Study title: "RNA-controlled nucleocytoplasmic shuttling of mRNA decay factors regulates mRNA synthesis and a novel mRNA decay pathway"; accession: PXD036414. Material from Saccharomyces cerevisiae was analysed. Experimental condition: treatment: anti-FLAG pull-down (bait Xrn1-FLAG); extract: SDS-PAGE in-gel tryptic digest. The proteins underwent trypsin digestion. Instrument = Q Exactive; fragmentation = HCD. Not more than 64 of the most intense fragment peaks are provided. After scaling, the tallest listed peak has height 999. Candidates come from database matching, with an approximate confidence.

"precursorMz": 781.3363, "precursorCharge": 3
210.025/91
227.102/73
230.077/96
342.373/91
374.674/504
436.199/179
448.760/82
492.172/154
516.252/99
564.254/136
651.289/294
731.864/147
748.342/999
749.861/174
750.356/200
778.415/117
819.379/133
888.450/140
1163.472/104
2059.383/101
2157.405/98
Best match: VANEETDTATFNDDAPSGATC[Carbamidomethyl]R
Reliability: 0.90
Mods: carbamidomethylation on C21; Chemical formula: C93H144N28O41S; Cleavages seen: 6 of 21; From protein: ERAD-associated E3 ubiquitin-protein ligase DOA10 (SSM4, P40318); Residues: 19-40; Taxon: Saccharomyces cerevisiae; Neutral mass: 2340.987 Da; Stretches of unproven order: V1-F11, N12-D14, G18-A19, T20-R22
Interpreted peaks:
436.199,y3
564.254,y5
651.289,y6
748.342,y7
374.674,y7^2
819.379,y8
1163.472,y11
230.077,int. ND
492.172,int. FNDD